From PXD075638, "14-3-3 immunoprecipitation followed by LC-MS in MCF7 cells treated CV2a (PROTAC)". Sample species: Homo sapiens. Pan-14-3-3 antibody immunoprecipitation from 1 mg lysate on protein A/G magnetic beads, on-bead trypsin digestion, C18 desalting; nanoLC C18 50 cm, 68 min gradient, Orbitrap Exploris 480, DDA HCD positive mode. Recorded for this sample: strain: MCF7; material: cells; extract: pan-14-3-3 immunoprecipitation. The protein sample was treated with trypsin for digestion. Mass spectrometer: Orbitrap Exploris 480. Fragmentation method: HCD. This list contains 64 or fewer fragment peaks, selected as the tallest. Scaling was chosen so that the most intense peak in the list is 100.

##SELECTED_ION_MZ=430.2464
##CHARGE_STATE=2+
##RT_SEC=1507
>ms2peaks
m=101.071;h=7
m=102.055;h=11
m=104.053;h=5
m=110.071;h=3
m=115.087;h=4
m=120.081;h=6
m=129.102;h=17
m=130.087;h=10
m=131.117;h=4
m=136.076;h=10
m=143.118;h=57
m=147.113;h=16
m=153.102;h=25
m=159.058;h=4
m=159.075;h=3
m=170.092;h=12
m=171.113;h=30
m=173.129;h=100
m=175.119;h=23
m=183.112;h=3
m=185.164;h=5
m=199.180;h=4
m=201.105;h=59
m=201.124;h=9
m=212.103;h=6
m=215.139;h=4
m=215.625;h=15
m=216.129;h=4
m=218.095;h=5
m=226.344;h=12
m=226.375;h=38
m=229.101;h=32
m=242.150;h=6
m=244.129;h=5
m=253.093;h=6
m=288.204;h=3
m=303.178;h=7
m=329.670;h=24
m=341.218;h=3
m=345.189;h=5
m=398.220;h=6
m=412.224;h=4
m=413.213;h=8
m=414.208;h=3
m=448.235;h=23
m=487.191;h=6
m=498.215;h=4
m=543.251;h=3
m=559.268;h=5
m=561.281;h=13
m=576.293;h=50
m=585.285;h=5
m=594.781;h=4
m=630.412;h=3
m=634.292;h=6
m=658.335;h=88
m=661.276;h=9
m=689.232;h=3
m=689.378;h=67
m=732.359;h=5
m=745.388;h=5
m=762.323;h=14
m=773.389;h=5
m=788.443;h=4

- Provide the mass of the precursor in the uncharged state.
  Applying (m/z − 1.00728) × 2 yields 858.478 Da.

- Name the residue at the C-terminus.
  R (arginine).

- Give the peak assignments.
  101.071 (imm Q), 143.118 (a2), 153.102 (b2-H2O), 171.113 (b2), 175.119 (y1), 288.204 (y2), 341.218 (int. VIQ), 345.189 (y5 2+), 448.235 (y3), 559.268 (y4-NH3), 576.293 (y4), 689.378 (y5), 788.443 (y6)

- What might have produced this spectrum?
  AVIQC[+57.0215]LR
Confidence in the match: 0.99

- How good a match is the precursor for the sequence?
  Expected m/z 430.2446; deviation +4.3 ppm.